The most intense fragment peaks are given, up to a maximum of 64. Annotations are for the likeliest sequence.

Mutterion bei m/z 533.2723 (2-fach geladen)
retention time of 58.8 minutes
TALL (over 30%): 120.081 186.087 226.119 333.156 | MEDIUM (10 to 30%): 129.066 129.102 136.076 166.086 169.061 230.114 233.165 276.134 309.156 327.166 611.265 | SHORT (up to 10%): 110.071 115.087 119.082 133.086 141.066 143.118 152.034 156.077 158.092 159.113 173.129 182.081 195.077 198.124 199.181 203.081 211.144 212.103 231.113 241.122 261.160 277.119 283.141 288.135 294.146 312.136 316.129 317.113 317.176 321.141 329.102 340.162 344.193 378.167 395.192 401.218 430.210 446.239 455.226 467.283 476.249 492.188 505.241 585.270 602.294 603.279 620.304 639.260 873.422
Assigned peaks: 166.09 = y1 +F, 294.15 = y2 +Q, 395.19 = y3 +T, 620.30 = y5 +PQ, 186.09 = b2 +GQ, 333.16 = b3 +F, 446.24 = b4 +L, 276.13 = y2-H2O, 277.12 = y2-NH3, 378.17 = y3-NH3, 505.24 = y4-H2O, 602.29 = y5-H2O, 603.28 = y5-NH3, 169.06 = b2-NH3, 316.13 = b3-NH3, 158.09 = a2, 198.12 = internal PQ-CO, 211.14 = internal LP, 212.10 = internal QT-H2O, 226.12 = internal PQ, 230.11 = internal QT, 233.17 = internal FL-CO, 261.16 = internal FL, 309.16 = internal PQT-H2O, 327.17 = internal PQT, 455.23 = internal PQTQ, 120.08 = imm F
Peptide: GQFLPQTQF
Reliability: secure
PTMs: none
Precursor mass error: +0.9 ppm
Cleavages seen: 6 of 8
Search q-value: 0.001
Source protein: Histone acetyltransferase p300 (EP300, Q09472)
Measured neutral mass: 1064.530 Da
Residues the ladder does not order: G1-Q2, P5-Q6

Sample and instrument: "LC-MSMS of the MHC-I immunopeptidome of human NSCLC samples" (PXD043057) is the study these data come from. The sample under study is from Homo sapiens. Sample details: material: lung tumor tissue; clinical group: non-small cell lung carcinoma; extract: MHC class I immunoprecipitation (W6/32), eluted peptides. Enzyme: none (no digestion step). The instrument in this experiment was orbitrap.